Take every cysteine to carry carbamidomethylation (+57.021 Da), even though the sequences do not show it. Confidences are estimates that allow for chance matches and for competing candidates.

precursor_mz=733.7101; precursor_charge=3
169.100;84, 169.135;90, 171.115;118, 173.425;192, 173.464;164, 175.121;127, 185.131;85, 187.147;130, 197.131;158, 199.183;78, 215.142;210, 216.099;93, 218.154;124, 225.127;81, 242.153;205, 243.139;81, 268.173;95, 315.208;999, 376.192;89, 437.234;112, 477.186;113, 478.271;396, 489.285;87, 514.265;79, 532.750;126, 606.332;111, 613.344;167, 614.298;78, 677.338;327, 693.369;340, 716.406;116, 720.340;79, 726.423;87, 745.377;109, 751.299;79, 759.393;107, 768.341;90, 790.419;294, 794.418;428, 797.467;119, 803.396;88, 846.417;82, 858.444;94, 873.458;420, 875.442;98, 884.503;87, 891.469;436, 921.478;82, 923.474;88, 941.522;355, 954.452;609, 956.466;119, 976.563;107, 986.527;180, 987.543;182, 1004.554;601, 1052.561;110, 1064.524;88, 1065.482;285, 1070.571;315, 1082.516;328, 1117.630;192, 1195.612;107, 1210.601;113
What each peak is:
169.100  PA internal
187.147  IT-CO internal
197.131  IT-H2O internal
215.142  IT internal
216.099  SQ internal
218.154  y2
242.153  LQ internal
268.173  b3-NH3
315.208  y3
437.234  b8-H2O++
477.186  QCTS internal
478.271  y4
532.750  y9-H2O++
606.332  y5
677.338  b6
693.369  y6
745.377  b13-NH3++
790.419  b7
794.418  y7
873.458  b8-H2O
891.469  b8
954.452  y8
976.563  a9
986.527  b9-H2O
987.543  b9-NH3
1004.554  b9
1065.482  y9-NH3
1082.516  y9
1117.630  b10
1195.612  y10
Candidate: KVGNYDITLLQCTSQYPAK
How sure: confident
Formula: C97H155N25O31S | Intensity explained: 67% | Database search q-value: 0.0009 | Protein: Pseudaminic acid synthase (pseI, D5RFF8)

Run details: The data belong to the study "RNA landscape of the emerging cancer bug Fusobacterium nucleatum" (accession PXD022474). Sample: Fusobacterium nucleatum subsp. nucleatum ATCC 23726. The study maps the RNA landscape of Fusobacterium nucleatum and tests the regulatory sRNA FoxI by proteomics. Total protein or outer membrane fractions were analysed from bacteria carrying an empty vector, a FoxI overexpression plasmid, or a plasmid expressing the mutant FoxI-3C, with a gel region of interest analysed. The sample: strain: ATCC 23726. enzyme=trypsin. Measured on Orbitrap Fusion (HCD).